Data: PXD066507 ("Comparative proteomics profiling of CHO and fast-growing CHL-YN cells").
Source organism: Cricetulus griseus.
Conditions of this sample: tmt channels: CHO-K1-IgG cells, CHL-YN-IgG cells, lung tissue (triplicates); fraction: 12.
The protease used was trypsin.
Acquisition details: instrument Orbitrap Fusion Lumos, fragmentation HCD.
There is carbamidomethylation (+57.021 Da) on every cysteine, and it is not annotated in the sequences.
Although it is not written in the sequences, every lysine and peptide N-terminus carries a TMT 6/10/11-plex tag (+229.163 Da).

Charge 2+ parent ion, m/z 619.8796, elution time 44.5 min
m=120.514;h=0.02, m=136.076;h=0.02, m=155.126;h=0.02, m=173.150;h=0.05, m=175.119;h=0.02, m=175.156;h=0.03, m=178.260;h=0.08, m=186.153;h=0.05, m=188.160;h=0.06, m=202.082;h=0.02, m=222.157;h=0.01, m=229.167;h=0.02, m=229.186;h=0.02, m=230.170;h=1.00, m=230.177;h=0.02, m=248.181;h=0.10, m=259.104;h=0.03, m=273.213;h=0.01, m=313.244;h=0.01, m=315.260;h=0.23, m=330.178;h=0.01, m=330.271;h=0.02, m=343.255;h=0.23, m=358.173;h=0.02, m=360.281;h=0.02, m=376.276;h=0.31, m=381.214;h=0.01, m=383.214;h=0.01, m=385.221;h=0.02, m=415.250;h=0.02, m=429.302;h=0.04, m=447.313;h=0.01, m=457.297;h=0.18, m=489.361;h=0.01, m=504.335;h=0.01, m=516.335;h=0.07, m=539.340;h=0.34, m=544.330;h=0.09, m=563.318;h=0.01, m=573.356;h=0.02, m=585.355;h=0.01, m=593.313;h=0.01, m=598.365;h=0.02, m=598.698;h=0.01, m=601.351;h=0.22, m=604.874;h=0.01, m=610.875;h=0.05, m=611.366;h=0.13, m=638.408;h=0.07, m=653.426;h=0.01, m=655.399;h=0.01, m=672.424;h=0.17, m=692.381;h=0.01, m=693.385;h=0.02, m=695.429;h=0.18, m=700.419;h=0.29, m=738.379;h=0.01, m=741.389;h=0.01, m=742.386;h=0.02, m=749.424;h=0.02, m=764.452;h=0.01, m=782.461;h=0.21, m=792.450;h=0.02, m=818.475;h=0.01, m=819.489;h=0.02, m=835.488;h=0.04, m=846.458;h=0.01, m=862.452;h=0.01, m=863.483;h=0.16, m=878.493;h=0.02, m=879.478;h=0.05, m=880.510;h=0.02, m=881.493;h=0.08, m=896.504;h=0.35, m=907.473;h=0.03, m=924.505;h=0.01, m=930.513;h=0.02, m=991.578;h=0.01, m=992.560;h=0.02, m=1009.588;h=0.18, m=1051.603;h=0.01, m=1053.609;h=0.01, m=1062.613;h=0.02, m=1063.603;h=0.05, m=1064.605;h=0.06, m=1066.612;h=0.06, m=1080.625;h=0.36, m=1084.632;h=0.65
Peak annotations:
* 136.076 = immonium Y
* 202.082 = internal NS
* 230.170 = whole tag
* 259.104 = internal NSG
* 315.260 = a1
* 343.255 = b1
* 358.173 = internal NSGV
* 376.276 = y1
* 429.302 = a2
* 457.297 = b2
* 516.335 = a3
* 539.340 = y2
* 544.330 = b3
* 573.356 = a4
* 601.351 = b4
* 610.875 = precursor-H2O²⁺
* 611.366 = precursor-NH3²⁺
* 638.408 = y3
* 672.424 = a5
* 695.429 = y4
* 700.419 = b5
* 764.452 = y5-H2O
* 782.461 = y5
* 835.488 = a6
* 846.458 = b6-NH3
* 863.483 = b6
* 878.493 = y6-H2O
* 879.478 = y6-NH3
* 896.504 = y6
Call: LNSGVYK
Confidence: almost certain
Lower-ranked matches: none close
Mods: only the fixed ones
Formula: C51[13C]8H97N11[15N]2O15
Calculated monoisotopic mass: 1237.7436 Da
Error: +0.8 ppm
Explained intensity: 65%
Bonds covered: 6 of 6
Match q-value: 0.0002
Residues whose order the peaks leave open: none